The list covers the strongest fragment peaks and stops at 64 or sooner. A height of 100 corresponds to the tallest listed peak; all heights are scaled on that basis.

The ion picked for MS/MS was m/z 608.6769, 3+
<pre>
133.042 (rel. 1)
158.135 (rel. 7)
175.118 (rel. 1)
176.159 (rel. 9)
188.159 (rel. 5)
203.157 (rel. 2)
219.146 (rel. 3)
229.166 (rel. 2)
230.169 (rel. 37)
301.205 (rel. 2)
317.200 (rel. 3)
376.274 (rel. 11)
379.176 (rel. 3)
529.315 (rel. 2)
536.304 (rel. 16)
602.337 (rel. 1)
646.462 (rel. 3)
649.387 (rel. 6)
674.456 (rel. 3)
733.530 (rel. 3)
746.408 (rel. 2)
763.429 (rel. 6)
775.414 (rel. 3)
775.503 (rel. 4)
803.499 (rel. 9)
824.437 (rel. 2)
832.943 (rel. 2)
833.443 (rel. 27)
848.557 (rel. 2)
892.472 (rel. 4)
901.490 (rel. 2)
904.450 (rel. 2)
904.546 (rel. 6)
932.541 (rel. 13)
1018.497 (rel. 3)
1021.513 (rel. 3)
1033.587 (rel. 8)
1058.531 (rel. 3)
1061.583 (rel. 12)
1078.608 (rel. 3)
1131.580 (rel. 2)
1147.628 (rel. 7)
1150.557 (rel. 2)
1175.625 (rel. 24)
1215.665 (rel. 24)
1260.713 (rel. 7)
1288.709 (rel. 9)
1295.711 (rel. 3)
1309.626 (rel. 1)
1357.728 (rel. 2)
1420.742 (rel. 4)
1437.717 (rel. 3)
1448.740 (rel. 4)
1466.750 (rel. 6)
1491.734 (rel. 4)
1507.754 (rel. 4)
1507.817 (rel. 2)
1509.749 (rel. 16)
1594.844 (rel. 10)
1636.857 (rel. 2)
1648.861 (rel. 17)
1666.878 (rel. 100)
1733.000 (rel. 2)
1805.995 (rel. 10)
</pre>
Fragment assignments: y1 (376.274); y2 (536.304); y3 (649.387); y4 (763.429); y5 (892.472); y6 (1021.513); y7 (1150.557); y8 (1507.817); b1 (317.200); b2 (674.456); b3 (803.499); b4 (932.541); b5 (1061.583); b6 (1175.625); b7 (1288.709); b8 (1448.740); y4-NH3 (746.408); a2 (646.462); a3 (775.503); a4 (904.546); a5 (1033.587); a6 (1147.628); a7 (1260.713); a8 (1420.742); imm. C(cam) (133.042); cleaved tag (230.169)
Candidates, best first:
  [TMT6plex]-SK[TMT6plex]EEENLC[Carbamidomethyl]K[TMT6plex], probability 99%
PTMs: a TMT 6/10/11-plex tag on the N-terminus, a TMT 6/10/11-plex tag on K2, carbamidomethylation on C8 and a TMT 6/10/11-plex tag on K9 | Elemental formula: C69[13C]12H137N16[15N]3O25S | Precursor error: +1.2 ppm | Explained intensity: 41% | Precursor neutral mass: 1823.009 Da | Residues whose order the peaks leave open: none

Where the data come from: Source organism: Nematostella vectensis. Proteins were subjected to digestion with trypsin. Mass spectrometer used: Q Exactive.